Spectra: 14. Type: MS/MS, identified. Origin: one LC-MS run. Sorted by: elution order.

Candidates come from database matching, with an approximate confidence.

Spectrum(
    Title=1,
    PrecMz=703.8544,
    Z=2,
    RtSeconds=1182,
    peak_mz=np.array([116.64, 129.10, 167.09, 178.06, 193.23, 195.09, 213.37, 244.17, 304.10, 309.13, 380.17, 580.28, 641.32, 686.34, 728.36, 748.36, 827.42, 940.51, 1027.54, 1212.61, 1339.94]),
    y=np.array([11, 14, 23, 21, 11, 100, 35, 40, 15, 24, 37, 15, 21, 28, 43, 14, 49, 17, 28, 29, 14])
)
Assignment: GHNASIVSPNDAPK, 99%
Mass error: -0.5 ppm
Intensity explained: 75%
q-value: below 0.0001
Fragment annotation: y2 244.17, y6 641.32, y7 728.36, y8 827.42, y9 940.51, y10 1027.54, y12 1212.61, b2 195.09, b3 309.13, b4 380.17, b6 580.28, y1-H2O 129.10, a2 167.09

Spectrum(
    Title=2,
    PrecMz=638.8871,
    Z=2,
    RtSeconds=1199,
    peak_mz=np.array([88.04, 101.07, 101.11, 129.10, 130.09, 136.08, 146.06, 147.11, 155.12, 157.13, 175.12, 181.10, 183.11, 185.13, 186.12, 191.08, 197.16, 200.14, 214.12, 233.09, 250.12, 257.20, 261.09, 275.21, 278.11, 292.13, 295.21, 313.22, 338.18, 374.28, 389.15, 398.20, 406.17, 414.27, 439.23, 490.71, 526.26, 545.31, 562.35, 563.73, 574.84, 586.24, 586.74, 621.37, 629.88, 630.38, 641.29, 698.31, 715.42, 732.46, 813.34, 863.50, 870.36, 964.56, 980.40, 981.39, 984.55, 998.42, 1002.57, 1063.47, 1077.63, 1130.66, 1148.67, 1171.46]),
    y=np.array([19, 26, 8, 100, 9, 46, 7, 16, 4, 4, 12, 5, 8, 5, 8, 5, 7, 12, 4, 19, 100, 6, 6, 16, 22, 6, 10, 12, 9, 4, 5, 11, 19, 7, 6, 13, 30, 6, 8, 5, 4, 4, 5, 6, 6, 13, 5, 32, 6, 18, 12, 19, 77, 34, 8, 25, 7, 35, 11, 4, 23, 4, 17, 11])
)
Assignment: KAITMGISTVKK, 99%
Mass error: +0.9 ppm
Intensity explained: 38%
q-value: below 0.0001
Fragment annotation: y1 147.11, y2 275.21, y3 374.28, y5 562.35, y7 732.46, y8 863.50, y9 964.56, y10 1077.63, y11 1148.67, y11++ 574.84, b2 200.14, b3 313.22, b4 414.27, b5 545.31, b7 715.42, b10 1002.57, b11 1130.66, y1-H2O 129.10, y1-NH3 130.09, y2-H2O 257.20, b2-NH3 183.11, b3-H2O 295.21, b10-H2O 984.55, a1 101.11, precursor-H2O++ 629.88, precursor-NH3++ 630.38
Further peaks fit a co-eluting peptide: NYQGDGDSTYR, 2+, precursor 638.27. Ions: y1 175.12, b2 278.11, y2 338.18, b3 406.17, y3 439.23, y4 526.26, y5 641.29, y6 698.31, y7 813.34, y8 870.36, y9 998.42

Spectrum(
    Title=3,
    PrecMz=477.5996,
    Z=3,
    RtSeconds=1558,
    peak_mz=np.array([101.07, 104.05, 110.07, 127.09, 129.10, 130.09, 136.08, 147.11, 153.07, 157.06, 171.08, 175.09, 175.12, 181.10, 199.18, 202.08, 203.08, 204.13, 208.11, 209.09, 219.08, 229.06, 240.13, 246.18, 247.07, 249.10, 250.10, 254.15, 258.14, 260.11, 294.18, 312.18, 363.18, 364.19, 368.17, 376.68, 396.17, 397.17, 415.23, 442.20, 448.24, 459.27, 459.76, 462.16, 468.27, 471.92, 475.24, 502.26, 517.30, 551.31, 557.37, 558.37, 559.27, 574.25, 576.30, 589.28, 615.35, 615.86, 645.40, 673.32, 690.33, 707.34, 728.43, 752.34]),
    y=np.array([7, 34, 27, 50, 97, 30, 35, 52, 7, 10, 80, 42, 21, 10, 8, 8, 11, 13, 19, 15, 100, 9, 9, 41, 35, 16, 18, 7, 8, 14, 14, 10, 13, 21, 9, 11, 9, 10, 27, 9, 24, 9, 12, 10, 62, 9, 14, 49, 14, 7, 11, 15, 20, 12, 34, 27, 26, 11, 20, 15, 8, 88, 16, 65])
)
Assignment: SNKEDVIKEIQK, 90%
Mass error: -0.5 ppm
Intensity explained: 19%
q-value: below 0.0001
Fragment annotation: y1 147.11, y4 517.30, y5 645.40, y9++ 551.31, b2 202.08, b5 574.25, b6 673.32, y1-H2O 129.10, y1-NH3 130.09, y2-NH3 258.14, b4-NH3 442.20, precursor-NH3+++ 471.92, Q immonium 101.07

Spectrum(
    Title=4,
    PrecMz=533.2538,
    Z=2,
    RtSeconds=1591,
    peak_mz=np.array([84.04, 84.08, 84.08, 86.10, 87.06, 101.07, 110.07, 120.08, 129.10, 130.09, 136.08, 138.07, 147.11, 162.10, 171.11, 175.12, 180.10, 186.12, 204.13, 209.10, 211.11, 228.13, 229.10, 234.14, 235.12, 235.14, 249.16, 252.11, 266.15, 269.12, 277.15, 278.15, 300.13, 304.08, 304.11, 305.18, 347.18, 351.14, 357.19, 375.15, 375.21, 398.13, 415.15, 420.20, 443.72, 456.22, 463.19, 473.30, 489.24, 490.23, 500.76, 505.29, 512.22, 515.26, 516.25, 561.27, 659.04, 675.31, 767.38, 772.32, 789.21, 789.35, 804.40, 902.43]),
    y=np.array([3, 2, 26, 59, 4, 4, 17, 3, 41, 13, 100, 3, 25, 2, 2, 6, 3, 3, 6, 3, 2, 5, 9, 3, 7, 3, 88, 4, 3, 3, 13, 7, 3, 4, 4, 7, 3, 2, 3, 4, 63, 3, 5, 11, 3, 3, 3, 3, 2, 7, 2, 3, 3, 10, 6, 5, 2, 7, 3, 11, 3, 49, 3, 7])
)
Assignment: YINNADPMK, 99%
Mass error: -2.8 ppm
Intensity explained: 75%
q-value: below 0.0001
Fragment annotation: y1 147.11, y2 278.15, y3 375.21, y4 490.23, y5 561.27, y6 675.31, y7 789.35, y8 902.43, b2 277.15, y1-H2O 129.10, y1-NH3 130.09, y3-H2O 357.19, y7-NH3 772.32, a2 249.16, internal-IN 228.13, internal-NNAD 415.15, K-NH3 immonium 84.08, L/I immonium 86.10, N immonium 87.06, Y immonium 136.08

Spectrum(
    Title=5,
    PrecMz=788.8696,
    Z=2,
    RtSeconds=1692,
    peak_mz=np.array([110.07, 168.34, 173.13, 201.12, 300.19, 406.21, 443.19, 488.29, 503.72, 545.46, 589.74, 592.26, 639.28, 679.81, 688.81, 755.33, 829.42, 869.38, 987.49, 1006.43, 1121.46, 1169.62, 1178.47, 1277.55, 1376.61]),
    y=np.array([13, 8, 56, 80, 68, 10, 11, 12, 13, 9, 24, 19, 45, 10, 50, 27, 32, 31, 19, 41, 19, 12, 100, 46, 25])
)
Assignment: SIVVGDHNYGEGSSR, 99%
Mass error: -2.0 ppm
Intensity explained: 87%
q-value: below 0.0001
Fragment annotation: y4 406.21, y6 592.26, y7 755.33, y8 869.38, y9 1006.43, y9++ 503.72, y10 1121.46, y11 1178.47, y11++ 589.74, y12 1277.55, y12++ 639.28, y13 1376.61, y13++ 688.81, b2 201.12, b3 300.19, y13-H2O++ 679.81, a2 173.13, H immonium 110.07

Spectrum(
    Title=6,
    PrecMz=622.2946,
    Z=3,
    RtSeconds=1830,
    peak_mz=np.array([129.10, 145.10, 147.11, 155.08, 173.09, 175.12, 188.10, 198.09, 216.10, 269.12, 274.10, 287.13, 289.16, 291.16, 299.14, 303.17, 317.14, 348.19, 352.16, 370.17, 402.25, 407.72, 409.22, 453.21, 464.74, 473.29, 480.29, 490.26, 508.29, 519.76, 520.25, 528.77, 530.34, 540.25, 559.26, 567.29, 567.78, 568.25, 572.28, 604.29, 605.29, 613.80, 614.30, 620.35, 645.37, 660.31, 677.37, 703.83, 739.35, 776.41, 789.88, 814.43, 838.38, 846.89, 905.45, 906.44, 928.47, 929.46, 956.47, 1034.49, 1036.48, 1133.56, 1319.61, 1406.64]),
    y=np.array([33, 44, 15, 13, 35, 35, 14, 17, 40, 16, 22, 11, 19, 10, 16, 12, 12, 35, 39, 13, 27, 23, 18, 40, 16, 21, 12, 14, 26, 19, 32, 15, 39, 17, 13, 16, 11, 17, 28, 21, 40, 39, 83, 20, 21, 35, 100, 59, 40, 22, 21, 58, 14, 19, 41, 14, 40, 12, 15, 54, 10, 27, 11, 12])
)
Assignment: ATNTASGEVEEMDKVQR, 99%
Mass error: -0.7 ppm
Intensity explained: 44%
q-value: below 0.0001
Fragment annotation: y1 175.12, y2 303.17, y3 402.25, y4 530.34, y5 645.37, y6 776.41, y7 905.45, y8 1034.49, y9 1133.56, y9++ 567.29, y11 1319.61, y11++ 660.31, y12 1406.64, y12++ 703.83, y13++ 739.35, y14++ 789.88, y15++ 846.89, b2 173.09, b3 287.13, y15-NH3++ 838.38, b2-H2O 155.08, b3-H2O 269.12, b4-H2O 370.17, a2 145.10, internal-ASG-H2O 198.09, internal-ASG 216.10, internal-SGE 274.10, internal-TNT-H2O 299.14, internal-TNT 317.14

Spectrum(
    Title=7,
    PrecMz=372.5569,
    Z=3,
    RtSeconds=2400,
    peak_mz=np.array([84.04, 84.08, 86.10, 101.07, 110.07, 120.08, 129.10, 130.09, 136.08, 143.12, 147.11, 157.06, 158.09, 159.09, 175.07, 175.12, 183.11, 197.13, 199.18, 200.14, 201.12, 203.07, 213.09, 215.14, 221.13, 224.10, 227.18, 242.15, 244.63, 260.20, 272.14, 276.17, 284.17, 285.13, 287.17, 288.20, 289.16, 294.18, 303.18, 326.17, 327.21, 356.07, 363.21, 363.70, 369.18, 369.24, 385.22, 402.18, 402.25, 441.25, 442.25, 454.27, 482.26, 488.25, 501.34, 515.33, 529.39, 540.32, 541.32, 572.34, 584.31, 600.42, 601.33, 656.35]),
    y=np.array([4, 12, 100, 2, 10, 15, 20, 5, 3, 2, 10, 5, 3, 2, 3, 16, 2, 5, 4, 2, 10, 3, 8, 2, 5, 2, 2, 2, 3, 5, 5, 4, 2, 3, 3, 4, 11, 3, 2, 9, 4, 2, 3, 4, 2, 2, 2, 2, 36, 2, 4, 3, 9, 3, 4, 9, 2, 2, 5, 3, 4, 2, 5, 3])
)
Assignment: FKPDIIINR, 99%
Mass error: -0.9 ppm
Intensity explained: 59%
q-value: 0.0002
Fragment annotation: y1 175.12, y2 289.16, y3 402.25, y4 515.33, b2 276.17, b4 488.25, b4++ 244.63, b5 601.33, y1-NH3 158.09, y2-NH3 272.14, y3-NH3 385.22, b5-NH3 584.31, internal-II-CO 199.18, internal-PD 213.09, internal-II 227.18, internal-PDI 326.17, internal-KPDI 454.27, K-NH3 immonium 84.08, L/I immonium 86.10, F immonium 120.08

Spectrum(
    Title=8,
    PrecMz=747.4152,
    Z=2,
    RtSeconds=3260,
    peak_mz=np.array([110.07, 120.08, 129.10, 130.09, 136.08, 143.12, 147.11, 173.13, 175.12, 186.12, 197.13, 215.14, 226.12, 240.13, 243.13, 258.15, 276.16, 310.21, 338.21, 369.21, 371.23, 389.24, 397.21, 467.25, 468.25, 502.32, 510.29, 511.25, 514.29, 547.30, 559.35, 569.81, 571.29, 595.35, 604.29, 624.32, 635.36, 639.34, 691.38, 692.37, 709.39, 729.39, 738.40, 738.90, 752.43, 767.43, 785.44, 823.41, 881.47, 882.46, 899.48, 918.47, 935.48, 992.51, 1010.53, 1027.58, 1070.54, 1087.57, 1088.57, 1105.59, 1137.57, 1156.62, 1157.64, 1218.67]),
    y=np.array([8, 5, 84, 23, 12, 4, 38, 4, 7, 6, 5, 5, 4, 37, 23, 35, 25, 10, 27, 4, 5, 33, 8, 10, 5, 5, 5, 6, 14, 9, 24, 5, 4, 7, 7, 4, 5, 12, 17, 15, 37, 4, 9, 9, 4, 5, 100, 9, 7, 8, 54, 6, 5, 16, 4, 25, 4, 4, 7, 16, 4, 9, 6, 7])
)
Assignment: (pyro)-QLLEKNPEGILEK, 99%
Mass error: +1.4 ppm
Intensity explained: 83%
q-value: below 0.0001
Fragment annotation: y1 147.11, y2 276.16, y3 389.24, y4 502.32, y5 559.35, y7 785.44, y8 899.48, y9 1027.58, y9++ 514.29, y10 1156.62, y11++ 635.36, b3 338.21, b4 467.25, b5 595.35, b6 709.39, b8 935.48, b8++ 468.25, b9 992.51, b10 1105.59, b11 1218.67, y1-H2O 129.10, y1-NH3 130.09, y2-H2O 258.15, y3-H2O 371.23, y7-H2O 767.43, y8-H2O 881.47, y8-NH3 882.46, y10-H2O++ 569.81, b6-H2O 691.38, b6-NH3 692.37, b8-NH3 918.47, b10-H2O 1087.57, b10-NH3 1088.57, a2 197.13, a3 310.21, precursor-H2O++ 738.40, precursor-NH3++ 738.90, internal-LE-CO 215.14, internal-LE 243.13, internal-PEGI 397.21, internal-PEGIL 510.29, internal-PEGILE 639.34

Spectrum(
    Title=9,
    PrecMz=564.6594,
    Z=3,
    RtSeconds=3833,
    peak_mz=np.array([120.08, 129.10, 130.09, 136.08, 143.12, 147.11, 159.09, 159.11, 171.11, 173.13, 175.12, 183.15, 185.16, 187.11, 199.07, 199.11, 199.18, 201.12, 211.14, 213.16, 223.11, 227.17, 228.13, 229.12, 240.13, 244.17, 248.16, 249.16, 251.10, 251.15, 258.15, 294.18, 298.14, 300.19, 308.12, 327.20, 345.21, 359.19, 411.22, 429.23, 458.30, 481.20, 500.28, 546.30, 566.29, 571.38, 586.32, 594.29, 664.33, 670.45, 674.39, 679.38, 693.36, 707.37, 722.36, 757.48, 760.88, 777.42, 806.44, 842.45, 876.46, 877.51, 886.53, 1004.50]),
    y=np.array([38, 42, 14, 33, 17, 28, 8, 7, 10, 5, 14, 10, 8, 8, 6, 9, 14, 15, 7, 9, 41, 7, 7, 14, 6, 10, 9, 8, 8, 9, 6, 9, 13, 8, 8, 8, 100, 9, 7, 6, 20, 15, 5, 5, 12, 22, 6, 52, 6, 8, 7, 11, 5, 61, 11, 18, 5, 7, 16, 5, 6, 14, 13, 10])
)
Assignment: LHDDLIVESVLIPTK, 99%
Mass error: +3.4 ppm
Intensity explained: 64%
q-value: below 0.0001
Fragment annotation: y1 147.11, y2 248.16, y3 345.21, y4 458.30, y5 571.38, y6 670.45, y7 757.48, y8 886.53, b2 251.15, b4 481.20, b5 594.29, b6 707.37, b7 806.44, y1-H2O 129.10, y1-NH3 130.09, y3-H2O 327.20, b9-H2O 1004.50, a5 566.29, a6 679.38, internal-SV-CO 159.11, internal-PT-CO 171.11, internal-IP-CO 183.15, internal-IV-CO 185.16, internal-SV 187.11, internal-PT 199.11, internal-LI-CO 199.18, internal-DL-CO 201.12, internal-IP 211.14, internal-IV 213.16, internal-LI 227.17, internal-DL 229.12, internal-SVL 300.19, internal-IVES 429.23

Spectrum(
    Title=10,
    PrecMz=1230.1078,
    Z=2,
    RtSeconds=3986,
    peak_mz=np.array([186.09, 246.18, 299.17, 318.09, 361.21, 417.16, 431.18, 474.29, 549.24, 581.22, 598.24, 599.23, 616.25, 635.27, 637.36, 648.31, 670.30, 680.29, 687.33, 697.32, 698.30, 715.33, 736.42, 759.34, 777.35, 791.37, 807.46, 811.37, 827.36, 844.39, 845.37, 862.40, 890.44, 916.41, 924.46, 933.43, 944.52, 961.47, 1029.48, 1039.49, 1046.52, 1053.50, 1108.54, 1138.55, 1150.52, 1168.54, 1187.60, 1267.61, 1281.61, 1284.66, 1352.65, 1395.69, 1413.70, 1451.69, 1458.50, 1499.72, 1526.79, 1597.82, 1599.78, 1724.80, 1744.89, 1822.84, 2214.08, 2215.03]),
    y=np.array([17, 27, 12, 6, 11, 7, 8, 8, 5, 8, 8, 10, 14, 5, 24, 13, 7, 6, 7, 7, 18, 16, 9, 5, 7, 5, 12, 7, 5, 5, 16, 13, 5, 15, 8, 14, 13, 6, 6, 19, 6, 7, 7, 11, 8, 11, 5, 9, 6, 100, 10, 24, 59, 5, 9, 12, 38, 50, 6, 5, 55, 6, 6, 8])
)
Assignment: ANLSDDVFAIEPNEHAVYLDVK, 99%
Mass error: -0.2 ppm
Intensity explained: 75%
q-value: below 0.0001
Fragment annotation: y2 246.18, y3 361.21, y4 474.29, y5 637.36, y6 736.42, y7 807.46, y8 944.52, y10 1187.60, y11 1284.66, y12 1413.70, y13 1526.79, y14 1597.82, y15 1744.89, b2 186.09, b3 299.17, b6 616.25, b7 715.33, b8 862.40, b9 933.43, b10 1046.52, y12-H2O 1395.69, b6-H2O 598.24, b6-NH3 599.23, b7-H2O 697.32, b7-NH3 698.30, b8-H2O 844.39, b8-NH3 845.37, b9-NH3 916.41, b10-NH3 1029.48, a7 687.33, internal-SDD 318.09, internal-SDDV 417.16, internal-LSDD 431.18, internal-PNEHA 549.24, internal-PNEHAV 648.31

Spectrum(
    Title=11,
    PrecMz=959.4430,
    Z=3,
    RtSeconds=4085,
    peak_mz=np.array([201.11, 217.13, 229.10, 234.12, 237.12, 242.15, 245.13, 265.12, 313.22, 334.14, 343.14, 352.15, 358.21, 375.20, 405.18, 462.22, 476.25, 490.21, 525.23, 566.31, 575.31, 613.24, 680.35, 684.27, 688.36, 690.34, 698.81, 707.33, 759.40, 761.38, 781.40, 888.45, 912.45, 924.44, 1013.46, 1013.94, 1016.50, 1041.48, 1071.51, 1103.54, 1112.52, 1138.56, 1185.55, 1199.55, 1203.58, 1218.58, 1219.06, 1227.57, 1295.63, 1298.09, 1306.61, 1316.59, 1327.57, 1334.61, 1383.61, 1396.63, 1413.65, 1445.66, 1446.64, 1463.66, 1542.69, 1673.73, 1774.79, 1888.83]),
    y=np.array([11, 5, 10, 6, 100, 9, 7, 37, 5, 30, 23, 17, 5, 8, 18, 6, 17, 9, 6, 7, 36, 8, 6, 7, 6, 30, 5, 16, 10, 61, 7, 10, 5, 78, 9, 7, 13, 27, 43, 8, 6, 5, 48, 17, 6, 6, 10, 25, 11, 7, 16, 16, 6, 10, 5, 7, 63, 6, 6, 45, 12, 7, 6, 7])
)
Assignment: TYSAPFLAHNTMEPMNFYADVTAER, 99%
Mass error: +4.4 ppm
Intensity explained: 81%
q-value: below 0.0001
Fragment annotation: y3 375.20, y4 476.25, y5 575.31, y6 690.34, y7 761.38, y8 924.44, y9 1071.51, y10 1185.55, y11 1316.59, y12 1413.65, y12++ 707.33, y13 1542.69, y14 1673.73, y15 1774.79, y16 1888.83, y21++ 1227.57, y23++ 1306.61, b2 265.12, b3 352.15, b11 1203.58, b12 1334.61, b13 1463.66, y12-NH3 1396.63, y12-NH3++ 698.81, y21-NH3++ 1219.06, y23-NH3++ 1298.09, b3-H2O 334.14, b4-H2O 405.18, b13-H2O 1445.66, b13-NH3 1446.64, a2 237.12, internal-PM-CO 201.11, internal-PF-CO 217.13, internal-PM 229.10, internal-PF 245.13, internal-PMN 343.14, internal-PFL 358.21, internal-PMNF 490.21, internal-PFLAH 566.31, internal-PFLAHN 680.35

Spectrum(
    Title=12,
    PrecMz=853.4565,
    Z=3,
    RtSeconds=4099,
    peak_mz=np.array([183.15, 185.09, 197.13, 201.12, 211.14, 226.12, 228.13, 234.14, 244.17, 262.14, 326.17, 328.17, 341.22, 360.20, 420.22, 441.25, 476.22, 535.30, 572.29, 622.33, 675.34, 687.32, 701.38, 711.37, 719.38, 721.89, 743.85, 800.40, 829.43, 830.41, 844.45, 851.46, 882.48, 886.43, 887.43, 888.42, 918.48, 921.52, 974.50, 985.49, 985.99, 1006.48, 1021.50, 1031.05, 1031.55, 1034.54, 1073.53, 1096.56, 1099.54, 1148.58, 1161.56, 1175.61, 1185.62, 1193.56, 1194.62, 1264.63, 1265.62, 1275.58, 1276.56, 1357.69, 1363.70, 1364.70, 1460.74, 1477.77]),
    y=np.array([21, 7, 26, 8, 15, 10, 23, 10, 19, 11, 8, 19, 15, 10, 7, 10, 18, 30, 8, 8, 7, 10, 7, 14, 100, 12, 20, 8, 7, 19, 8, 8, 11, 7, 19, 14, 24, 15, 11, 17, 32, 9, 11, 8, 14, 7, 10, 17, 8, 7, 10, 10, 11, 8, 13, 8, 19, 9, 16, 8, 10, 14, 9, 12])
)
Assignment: GIPVMLMDLKGDLSGLAQPSPGHPK, 99%
Mass error: +3.1 ppm
Intensity explained: 43%
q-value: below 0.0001
Fragment annotation: y2 244.17, y5 535.30, y6 622.33, y7 719.38, y7++ 360.20, y9 918.48, y10 1031.55, y12 1175.61, y15 1460.74, y17++ 851.46, y19++ 974.50, y20++ 1031.05, y21++ 1096.56, y23++ 1194.62, y7-H2O 701.38, y8-H2O 829.43, y8-NH3 830.41, y23-H2O++ 1185.62, internal-PVM 328.17, internal-IPVM 441.25, internal-PSPGH 476.22, internal-PVMLM 572.29, internal-PVMLMD 687.32

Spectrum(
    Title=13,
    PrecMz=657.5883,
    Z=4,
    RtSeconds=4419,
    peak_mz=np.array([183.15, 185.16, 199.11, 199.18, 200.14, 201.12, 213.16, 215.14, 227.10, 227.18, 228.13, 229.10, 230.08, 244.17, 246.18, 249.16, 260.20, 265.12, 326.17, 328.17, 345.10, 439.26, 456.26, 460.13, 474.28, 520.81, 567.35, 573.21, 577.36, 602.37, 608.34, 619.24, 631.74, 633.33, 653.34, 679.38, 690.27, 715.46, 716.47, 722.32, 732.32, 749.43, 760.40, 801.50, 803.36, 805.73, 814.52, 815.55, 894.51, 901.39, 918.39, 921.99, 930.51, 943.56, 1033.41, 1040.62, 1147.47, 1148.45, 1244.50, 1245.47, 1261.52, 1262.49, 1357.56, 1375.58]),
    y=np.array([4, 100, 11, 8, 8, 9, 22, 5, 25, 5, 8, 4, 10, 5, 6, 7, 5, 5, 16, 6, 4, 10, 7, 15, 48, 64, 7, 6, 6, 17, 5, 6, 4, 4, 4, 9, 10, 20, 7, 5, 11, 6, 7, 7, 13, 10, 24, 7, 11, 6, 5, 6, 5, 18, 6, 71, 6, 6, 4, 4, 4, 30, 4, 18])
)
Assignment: VINDDDIAKNM(ox)NDLPEVLKPMVK, 90%
Mass error: -4.0 ppm
Intensity explained: 67%
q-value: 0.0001
Fragment annotation: y2 246.18, y4 474.28, y5 602.37, y6 715.46, y7 814.52, y8 943.56, y9 1040.62, y9++ 520.81, y10++ 577.36, y16++ 921.99, y21+++ 805.73, b2 213.16, y4-H2O 456.26, a2 185.16, precursor-NH3++++ 653.34, internal-PE-CO 199.11, internal-AK 200.14, internal-PE 227.10, internal-IN 228.13, internal-PM 229.10, internal-ND 230.08, internal-DLP 326.17, internal-PMV 328.17, internal-NDD 345.10, internal-LPEV 439.26, internal-NDDD 460.13, internal-PEVLK 567.35

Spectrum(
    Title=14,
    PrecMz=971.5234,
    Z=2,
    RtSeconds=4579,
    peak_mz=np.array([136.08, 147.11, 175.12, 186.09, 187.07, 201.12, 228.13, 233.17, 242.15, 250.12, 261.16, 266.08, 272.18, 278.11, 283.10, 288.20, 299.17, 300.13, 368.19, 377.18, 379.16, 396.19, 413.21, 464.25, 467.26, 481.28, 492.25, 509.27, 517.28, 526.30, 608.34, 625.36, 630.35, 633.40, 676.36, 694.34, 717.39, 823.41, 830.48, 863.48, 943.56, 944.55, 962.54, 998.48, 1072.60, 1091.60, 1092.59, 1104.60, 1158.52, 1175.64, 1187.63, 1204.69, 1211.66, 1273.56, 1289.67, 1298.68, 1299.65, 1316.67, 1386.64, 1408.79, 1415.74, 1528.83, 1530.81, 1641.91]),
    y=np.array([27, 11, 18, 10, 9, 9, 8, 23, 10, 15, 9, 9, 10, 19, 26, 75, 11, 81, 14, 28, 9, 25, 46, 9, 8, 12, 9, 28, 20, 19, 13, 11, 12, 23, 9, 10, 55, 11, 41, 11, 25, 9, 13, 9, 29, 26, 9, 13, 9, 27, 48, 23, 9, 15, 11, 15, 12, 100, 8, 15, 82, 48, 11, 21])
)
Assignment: NGQLLVEDEILSINDLR selected as M+1, 90%
Intensity explained: 64%
Fragment annotation: y1 175.12, y2 288.20, y4 517.28, y5 630.35, y6 717.39, y7 830.48, y8 943.56, y9 1072.60, y10 1187.63, y11 1316.67, y12 1415.74, y13 1528.83, y14 1641.91, b3 300.13, b4 413.21, b5 526.30, b6 625.36, b9 998.48, y11-NH3 1299.65, b3-NH3 283.10, b4-NH3 396.19, b5-NH3 509.27, b6-NH3 608.34, internal-GQ 186.09, internal-LS 201.12, internal-IN 228.13, internal-QL 242.15, internal-GQL 299.17

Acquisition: Sample origin: Maribacter sp. MAR_2009_72. Conditions of this sample: strain: MAR_2009_72 (DSM 29384); material: cells; medium: HaHa_100V with 0.3 g/L casamino acids; treatment: galactose; dose: 2 g/L; time: harvest at OD600 0.25. enzyme=trypsin. Acquired on Q Exactive HF with HCD.